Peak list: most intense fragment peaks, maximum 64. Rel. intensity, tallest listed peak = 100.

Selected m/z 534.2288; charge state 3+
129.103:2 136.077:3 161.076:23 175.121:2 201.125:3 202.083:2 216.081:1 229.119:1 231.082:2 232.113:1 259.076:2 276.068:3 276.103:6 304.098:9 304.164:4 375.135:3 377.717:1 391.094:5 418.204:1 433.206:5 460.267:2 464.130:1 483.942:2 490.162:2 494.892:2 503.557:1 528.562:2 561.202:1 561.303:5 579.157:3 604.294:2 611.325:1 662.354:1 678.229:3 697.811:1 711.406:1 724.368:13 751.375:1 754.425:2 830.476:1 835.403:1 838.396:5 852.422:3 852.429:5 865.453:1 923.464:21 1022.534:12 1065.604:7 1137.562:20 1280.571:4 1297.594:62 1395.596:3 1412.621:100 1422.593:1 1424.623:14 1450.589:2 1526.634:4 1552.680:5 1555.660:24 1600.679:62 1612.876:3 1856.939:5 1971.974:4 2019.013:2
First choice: M(+57.02)DC(+57.02)DVAQYKEER, probability 35%; (+57.02)-MDC(+57.02)DVAQYKEER, probability 30%; MD(+57.02)C(+57.02)DVAQYKEER, probability 25%
Localization is not certain.
Source protein: Elongation factor 1 alpha-like protein (C1K9U9)
Peak identities for the first candidate: 136.077 is immonium Y; 161.076 is a1; 175.121 is y1; 276.068 is int(DC(+57.02)); 276.103 is a2; 304.098 is b2; 304.164 is y2; 375.135 is int(C(+57.02)DV); 391.094 is int(DC(+57.02)D); 418.204 is y6-NH3++; 433.206 is y3; 464.130 is b3; 490.162 is int(DC(+57.02)DV); 528.562 is p-NH3+++; 561.303 is y4; 579.157 is b4; 678.229 is b5; 697.811 is y11-H2O++; 724.368 is y5; 835.403 is y6-NH3; 852.422 is y6; 923.464 is y7; 1022.534 is y8; 1137.562 is y9; 1280.571 is y10-NH3; 1297.594 is y10; 1395.596 is y11-NH3; 1412.621 is y11; 1600.679 is p

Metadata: Source species: Diplonema papillatum. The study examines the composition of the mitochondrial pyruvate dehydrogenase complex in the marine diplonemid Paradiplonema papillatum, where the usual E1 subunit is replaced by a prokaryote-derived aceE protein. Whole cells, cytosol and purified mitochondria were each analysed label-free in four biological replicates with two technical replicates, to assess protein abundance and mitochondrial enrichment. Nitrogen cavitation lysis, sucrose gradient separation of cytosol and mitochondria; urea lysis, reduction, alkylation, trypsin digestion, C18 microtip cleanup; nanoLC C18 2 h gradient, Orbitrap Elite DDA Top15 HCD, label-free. Conditions of this sample: strain: ATCC 50162; material: cells; medium: ocean salt medium with 1% horse serum and 0.04% yeast extract; time: late exponential phase. Cleavage enzyme: trypsin. Data were collected on LTQ Orbitrap Elite. Charge deconvolution was applied to those fragments whose charge was readable.